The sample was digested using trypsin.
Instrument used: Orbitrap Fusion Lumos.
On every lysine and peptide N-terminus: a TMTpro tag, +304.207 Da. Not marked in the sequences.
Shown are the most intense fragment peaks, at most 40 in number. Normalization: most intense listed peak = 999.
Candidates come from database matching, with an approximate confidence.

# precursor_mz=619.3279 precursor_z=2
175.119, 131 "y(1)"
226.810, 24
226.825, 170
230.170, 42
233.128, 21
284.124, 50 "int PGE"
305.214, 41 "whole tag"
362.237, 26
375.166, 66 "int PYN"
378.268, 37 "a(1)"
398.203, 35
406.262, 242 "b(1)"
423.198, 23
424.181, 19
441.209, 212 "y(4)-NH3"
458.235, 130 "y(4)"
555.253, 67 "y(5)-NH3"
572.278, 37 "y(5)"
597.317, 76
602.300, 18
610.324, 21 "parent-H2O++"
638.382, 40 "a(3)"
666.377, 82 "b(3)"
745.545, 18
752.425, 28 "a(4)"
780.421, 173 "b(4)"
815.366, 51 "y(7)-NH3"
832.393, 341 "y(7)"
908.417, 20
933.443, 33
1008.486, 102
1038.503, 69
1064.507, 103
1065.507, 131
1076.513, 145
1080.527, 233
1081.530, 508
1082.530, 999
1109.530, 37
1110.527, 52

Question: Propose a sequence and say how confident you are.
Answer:
#1 TPYNPGER 0.98

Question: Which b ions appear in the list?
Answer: b1, b3 and b4.

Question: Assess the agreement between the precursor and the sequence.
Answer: The m/z should be 619.3284 in theory, so the error is -0.9 ppm.